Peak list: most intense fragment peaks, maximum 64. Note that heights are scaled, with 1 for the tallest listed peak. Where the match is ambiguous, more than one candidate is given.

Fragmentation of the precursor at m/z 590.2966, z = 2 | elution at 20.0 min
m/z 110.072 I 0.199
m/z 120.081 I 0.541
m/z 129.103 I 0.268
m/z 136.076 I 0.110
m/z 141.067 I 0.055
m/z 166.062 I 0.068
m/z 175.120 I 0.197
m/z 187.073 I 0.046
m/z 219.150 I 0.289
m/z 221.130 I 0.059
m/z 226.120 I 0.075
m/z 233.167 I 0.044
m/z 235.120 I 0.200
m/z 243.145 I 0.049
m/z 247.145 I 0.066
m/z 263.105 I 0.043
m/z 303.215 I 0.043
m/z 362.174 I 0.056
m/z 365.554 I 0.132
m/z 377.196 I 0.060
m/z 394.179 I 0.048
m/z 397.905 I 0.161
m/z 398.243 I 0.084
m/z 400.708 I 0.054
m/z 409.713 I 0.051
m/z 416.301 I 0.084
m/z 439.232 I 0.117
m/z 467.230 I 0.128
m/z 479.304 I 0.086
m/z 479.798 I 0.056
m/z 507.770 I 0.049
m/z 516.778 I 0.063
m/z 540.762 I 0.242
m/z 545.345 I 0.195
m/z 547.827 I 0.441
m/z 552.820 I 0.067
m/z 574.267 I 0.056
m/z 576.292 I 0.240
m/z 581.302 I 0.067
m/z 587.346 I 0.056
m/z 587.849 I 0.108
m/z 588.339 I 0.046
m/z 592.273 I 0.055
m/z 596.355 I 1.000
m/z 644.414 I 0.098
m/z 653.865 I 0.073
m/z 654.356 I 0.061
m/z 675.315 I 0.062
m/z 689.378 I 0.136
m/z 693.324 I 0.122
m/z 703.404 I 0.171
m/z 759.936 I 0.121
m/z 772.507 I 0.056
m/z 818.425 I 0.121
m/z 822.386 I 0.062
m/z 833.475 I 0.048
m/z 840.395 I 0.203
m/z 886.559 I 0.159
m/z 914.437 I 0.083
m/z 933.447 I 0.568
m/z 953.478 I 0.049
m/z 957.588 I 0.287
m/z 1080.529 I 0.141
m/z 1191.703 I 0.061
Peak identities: 175.120 -> y1 +R; 439.232 -> y3 +TY; 576.292 -> y4 +H; 689.378 -> y5 +L; 818.425 -> y6 +E; 409.713 -> y6(2+); 933.447 -> y7 +D; 467.230 -> y7(2+); 540.762 -> y8(2+) +F; 247.145 -> b2 +VF; 362.174 -> b3 +D; 400.708 -> y6-H2O(2+); 219.150 -> a2; 110.072 -> imm H; 120.081 -> imm F; 136.076 -> imm Y
Plausible peptides:
#1 VFDELHTYR - 99%
PTMs: none
Formula: C54H78N14O16
Monoisotopic mass: 1178.5720 Da
Share of listed intensity explained: 35%
Bonds covered: 7 of 8
Precursor neutral mass: 1178.579 Da
Peptide ends: one end was not made by the enzyme

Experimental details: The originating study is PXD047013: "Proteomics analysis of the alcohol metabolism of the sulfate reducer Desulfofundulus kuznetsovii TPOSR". Sample species: Desulfofundulus sp. TPOSR. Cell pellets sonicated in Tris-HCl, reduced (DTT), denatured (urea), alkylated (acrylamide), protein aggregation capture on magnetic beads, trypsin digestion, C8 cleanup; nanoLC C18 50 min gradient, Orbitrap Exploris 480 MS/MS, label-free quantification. Experimental condition: strain: TPOSR (DSM 110707); genome: GCF_011393055.1; material: cells; treatment: methanol (20 mM) as electron donor; time: mid-exponential phase. Protease for the digest: trypsin. Acquisition details: instrument Orbitrap Exploris 480, fragmentation HCD.